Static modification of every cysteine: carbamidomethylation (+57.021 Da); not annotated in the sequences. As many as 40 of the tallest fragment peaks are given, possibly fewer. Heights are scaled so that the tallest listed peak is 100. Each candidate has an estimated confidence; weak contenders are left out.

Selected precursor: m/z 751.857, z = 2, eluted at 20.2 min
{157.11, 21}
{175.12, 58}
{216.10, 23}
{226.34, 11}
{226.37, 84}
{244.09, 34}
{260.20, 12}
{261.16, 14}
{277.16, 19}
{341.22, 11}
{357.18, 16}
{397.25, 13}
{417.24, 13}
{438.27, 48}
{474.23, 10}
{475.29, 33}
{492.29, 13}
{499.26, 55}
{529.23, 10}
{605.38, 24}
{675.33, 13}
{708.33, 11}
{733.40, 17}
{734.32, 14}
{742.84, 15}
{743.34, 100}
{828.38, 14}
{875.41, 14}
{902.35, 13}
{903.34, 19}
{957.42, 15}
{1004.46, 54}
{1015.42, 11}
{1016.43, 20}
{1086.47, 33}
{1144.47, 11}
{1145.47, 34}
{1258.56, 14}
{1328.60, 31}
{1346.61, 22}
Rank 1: RQVDEAEEEIER
Match confidence: secure, 99%
PTMs: none | Monoisotopic mass: 1501.7009 Da | Intensity explained: 46% | Backbone bonds with an ion: 7 of 11 | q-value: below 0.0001 | From protein: Cingulin (CGN, Q9P2M7) | Taxon: Homo sapiens
Fragment ions: 743.34 is precursor-NH3 2+; 175.12 is y1; 499.26 is b4; 1004.46 is y8; 1086.47 is b9; 1328.60 is b11; 1346.61 is y11; 157.11 is y1-H2O; 742.84 is precursor-H2O 2+; 957.42 is b8; 828.38 is b7; 875.41 is y7; 417.24 is y3; 675.33 is y5

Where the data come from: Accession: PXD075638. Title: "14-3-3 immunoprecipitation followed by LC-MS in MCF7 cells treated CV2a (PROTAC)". Material from Homo sapiens was analysed. The sample: strain: MCF7; material: cells; extract: pan-14-3-3 immunoprecipitation. Digestion of the proteins employed trypsin. Spectra were acquired by HCD fragmentation; the instrument was Orbitrap Exploris 480.